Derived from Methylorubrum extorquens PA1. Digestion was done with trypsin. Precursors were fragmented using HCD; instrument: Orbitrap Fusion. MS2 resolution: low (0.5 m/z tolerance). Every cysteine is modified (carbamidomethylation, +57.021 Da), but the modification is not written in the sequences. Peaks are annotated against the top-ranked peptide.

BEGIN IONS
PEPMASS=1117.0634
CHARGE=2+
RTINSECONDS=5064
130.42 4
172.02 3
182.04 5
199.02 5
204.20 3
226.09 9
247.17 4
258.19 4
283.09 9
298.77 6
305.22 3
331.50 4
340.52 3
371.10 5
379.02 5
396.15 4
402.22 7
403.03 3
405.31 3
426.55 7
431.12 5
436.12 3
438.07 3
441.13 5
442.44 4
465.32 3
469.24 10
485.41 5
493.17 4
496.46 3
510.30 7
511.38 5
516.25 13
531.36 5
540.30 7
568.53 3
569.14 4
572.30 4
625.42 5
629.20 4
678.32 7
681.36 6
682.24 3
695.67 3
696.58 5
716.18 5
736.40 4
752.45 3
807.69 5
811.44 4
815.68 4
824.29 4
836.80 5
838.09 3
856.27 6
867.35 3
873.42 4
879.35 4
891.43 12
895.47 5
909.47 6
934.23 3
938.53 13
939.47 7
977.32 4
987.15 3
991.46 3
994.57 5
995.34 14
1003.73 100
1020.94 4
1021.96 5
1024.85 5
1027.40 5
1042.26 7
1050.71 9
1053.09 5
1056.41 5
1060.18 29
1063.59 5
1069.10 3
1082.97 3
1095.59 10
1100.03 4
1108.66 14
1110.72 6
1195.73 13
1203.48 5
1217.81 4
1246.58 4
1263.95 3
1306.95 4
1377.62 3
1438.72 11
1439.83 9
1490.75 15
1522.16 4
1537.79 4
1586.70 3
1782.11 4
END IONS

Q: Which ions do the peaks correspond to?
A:
mz,ion
204.20,y2 +GK
305.22,y3 +T
402.22,y4 +P
516.25,y5 +N
752.45,y7 +HV
938.53,y8 +W
1195.73,y11 +GTV
1438.72,y13 +NE
1537.79,y14 +V
1003.73,y18^2
1060.18,y19^2 +L
510.30,b5
909.47,b8 +WVN
1095.59,b10 +EG
493.17,b5-NH3
678.32,b6-H2O
891.43,b8-H2O
939.47,y8 isotope
1439.83,y13 isotope

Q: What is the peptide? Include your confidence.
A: [+43.0058]-ALPQGWVNEGTVWHVNPTGK (90%)

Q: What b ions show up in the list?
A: b5, b8 and b10.